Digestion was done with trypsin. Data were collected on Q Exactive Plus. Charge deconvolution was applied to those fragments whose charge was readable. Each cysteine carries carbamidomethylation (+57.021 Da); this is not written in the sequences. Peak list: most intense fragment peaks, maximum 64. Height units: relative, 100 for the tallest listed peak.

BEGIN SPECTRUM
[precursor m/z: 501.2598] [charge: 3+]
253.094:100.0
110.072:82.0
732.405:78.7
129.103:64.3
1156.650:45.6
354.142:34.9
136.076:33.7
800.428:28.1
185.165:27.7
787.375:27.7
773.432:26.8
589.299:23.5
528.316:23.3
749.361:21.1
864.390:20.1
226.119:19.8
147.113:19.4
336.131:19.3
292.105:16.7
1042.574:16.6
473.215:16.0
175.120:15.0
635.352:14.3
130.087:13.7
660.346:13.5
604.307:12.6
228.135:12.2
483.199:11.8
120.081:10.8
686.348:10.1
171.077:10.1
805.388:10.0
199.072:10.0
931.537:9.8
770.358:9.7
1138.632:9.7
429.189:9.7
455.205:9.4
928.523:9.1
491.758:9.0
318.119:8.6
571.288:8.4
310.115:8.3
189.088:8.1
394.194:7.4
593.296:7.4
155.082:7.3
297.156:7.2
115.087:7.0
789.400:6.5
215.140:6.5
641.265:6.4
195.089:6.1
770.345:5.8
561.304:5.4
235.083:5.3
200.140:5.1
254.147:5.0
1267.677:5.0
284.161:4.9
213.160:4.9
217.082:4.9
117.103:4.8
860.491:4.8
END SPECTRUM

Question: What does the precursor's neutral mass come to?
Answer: First m/z − 1.00728, then × 3: 1500.758 Da.

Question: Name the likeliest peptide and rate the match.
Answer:
  ESEPQAKPPTVYR [secure, 99%]

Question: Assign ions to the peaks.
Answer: imm Y (136.076), y1 (175.120), a2 (189.088), b2-H2O (199.072), b2 (217.082), internal PQA (297.156), y5 (635.352), y6 (732.405), y8 (931.537), y9-NH3 (1042.574), y10-H2O (1138.632), y10 (1156.650), y11-H2O (1267.677)

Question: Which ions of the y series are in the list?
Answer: y1, y5, y6, y8 and y10.

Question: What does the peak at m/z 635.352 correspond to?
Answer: It is y5 at m/z 635.352: the last 5 residues (PTVYR), charge 1+.

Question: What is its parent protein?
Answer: Zinc uptake regulation protein (EGK68_15245, A0A3R8YYI1), residues 52 to 64 (shared; other genes: 5).

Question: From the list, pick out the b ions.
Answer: b2.